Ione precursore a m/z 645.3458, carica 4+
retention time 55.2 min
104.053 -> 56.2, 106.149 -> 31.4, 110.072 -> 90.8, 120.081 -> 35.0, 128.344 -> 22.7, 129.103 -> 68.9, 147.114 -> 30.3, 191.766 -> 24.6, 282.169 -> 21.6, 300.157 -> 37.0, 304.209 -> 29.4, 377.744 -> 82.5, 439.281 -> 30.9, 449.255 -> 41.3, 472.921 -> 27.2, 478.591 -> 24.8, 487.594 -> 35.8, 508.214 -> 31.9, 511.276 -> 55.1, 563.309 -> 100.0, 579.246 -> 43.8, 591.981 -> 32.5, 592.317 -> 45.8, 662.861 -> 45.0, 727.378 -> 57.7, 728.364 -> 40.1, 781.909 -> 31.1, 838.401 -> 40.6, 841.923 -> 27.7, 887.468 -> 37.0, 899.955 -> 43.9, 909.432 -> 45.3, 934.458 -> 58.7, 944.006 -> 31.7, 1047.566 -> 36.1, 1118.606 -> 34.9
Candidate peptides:
- GRPKPVFDLDPTHALELIADMDK (secure, 99%)
Modifications: none
Elemental formula: C115H184N30O35S
Calculated mass: 2577.3261 Da
Precursor mass error: +10.8 ppm
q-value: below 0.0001
Precursor neutral mass: 2577.354 Da
Marked peaks:
104.053  immonium M
110.072  immonium H
120.081  immonium F
129.103  y1-H2O
147.114  y1
300.157  IAD internal
439.281  b4
449.255  b8(2+)
487.594  b13(3+)
508.214  y4
511.276  b14(3+)
563.309  b10(2+)
579.246  y5
591.981  b16(3+)
592.317  b16(3+) iso1
727.378  y13(2+)
887.468  b16(2+)
934.458  y8
944.006  b17(2+)

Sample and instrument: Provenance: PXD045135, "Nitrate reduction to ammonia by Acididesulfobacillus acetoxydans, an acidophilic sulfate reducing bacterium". Biological source: Acididesulfobacillus acetoxydans. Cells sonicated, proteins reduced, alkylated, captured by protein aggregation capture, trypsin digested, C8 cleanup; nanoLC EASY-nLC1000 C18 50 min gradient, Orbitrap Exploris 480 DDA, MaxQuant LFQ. Proteins were cut into peptides with trypsin. Instrument: Orbitrap Exploris 480, HCD.